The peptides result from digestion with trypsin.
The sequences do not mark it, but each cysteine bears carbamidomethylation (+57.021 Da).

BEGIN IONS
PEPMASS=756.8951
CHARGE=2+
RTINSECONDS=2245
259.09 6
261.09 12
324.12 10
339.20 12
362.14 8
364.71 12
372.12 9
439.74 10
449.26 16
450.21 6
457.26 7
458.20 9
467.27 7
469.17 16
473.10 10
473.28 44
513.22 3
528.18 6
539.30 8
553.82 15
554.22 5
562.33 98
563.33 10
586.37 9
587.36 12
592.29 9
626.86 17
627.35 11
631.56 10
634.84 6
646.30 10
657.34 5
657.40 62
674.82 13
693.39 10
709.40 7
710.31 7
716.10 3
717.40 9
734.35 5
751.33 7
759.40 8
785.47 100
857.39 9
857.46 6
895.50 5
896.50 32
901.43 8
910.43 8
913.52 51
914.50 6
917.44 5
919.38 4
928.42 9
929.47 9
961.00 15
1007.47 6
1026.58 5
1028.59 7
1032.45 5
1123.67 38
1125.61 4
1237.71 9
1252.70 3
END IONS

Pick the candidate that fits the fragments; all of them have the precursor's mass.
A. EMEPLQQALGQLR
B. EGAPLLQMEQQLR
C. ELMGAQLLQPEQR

A, i.e. EMEPLQQALGQLR. Matched fragment ions of the b and y series: 11 for A, 1 for B and 1 for C.

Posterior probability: 99%
Peaks accounted for: 261.09 is b2; 362.14 is a3; 372.12 is b3-H2O; 457.26 is y8++; 469.17 is b4-H2O; 473.28 is y4; 553.82 is y10-NH3++; 562.33 is y10++; 586.37 is y5; 626.86 is y11++; 657.40 is y6; 710.31 is b6-H2O; 785.47 is y7; 896.50 is y8-NH3; 913.52 is y8; 1123.67 is y10; 1252.70 is y11